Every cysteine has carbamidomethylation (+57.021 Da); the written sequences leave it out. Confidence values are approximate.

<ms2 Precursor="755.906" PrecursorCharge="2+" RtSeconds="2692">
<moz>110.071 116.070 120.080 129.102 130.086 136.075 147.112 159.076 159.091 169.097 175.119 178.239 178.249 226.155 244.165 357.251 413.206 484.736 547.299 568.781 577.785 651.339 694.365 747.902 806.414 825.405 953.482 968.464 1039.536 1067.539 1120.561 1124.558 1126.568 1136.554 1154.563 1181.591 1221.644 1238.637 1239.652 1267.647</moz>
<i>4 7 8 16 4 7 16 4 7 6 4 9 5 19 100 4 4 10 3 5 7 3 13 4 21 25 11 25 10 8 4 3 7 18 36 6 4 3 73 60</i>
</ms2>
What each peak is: 120.080 -> F immonium | 129.102 -> y1-H2O | 130.086 -> y1-NH3 | 136.075 -> Y immonium | 147.112 -> y1 | 226.155 -> y2-H2O | 244.165 -> y2 | 357.251 -> y3 | 413.206 -> b6++ | 484.736 -> b7++ | 547.299 -> b4 | 568.781 -> b9-H2O++ | 577.785 -> b9++ | 694.365 -> b5 | 825.405 -> b6 | 968.464 -> b7 | 1039.536 -> a8 | 1067.539 -> b8 | 1126.568 -> a9 | 1136.554 -> b9-H2O | 1154.563 -> b9 | 1239.652 -> a10 | 1267.647 -> b10
Possible sequences:
- RYNLFME(me)VSLPK, probability 90%
PTMs: methylation on E7; Elemental formula: C70H111N17O18S; Monoisotopic mass: 1509.8014 Da; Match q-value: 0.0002; Organism: Prevotella intermedia; Precursor neutral mass: 1509.797 Da; Residues whose order the peaks leave open: R1-L4

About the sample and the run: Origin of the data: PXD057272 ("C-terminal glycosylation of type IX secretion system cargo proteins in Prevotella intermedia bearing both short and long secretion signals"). Organism(s): Prevotella intermedia ATCC 25611 = DSM 20706. The proteins had been digested by trypsin. Tandem mass spectra were obtained on Orbitrap Fusion Lumos by means of HCD fragmentation.